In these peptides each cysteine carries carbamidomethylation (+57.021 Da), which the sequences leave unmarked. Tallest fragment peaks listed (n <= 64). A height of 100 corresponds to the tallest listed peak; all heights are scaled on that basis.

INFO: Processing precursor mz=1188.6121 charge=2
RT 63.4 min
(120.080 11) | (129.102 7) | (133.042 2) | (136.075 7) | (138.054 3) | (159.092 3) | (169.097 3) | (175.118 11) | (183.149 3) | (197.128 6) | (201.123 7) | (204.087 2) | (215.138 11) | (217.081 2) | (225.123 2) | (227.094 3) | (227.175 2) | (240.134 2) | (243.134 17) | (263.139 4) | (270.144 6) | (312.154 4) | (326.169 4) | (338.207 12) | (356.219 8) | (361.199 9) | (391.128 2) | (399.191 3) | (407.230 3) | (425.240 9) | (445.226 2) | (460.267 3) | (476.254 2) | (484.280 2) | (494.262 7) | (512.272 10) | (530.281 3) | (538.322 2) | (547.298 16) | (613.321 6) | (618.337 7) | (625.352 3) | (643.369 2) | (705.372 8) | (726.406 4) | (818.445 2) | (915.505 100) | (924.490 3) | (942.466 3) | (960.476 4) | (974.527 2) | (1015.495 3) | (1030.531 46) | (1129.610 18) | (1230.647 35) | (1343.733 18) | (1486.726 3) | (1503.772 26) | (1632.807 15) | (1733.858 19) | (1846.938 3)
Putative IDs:
1) ELLSSLTECLTVDPLSASVWR [99%]
Mods: only the fixed ones
Calculated mass: 2375.2043 Da
Precursor error: +2.3 ppm
Intensity explained: 82%
Backbone bonds with an ion: 18 of 20
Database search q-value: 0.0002
Protein's organism: Homo sapiens
Neutral mass: 2375.210 Da
Peaks accounted for:
133.042,Imm-C(cam)
159.092,Imm-W
175.118,y1
201.123,int(LS)
215.138,a2
225.123,b2-18
227.175,int(LL)
243.134,b2
312.154,int(VDP)
326.169,int(DPL)
338.207,b3-18
356.219,b3
361.199,y2
391.128,int(TEC)
425.240,b4-18
460.267,y3
512.272,b5-18
530.281,b5
547.298,y4
618.337,y5
625.352,b6-18
643.369,b6
705.372,y6
726.406,b7-18
818.445,y7
915.505,y8
1030.531,y9
1129.610,y10
1230.647,y11
1343.733,y12
1486.726,y13-17
1503.772,y13
1632.807,y14
1733.858,y15
1846.938,y16

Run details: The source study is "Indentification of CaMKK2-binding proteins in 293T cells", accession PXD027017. Source species: Homo sapiens. Recorded for this sample: strain: HEK293T; material: cells; genotype: Flag empty vector; treatment: pull-down control (Flag empty vector); extract: anti-Flag immunoprecipitate. The protein sample was treated with trypsin for digestion. The measurements used Q Exactive as the mass spectrometer and HCD for fragmentation.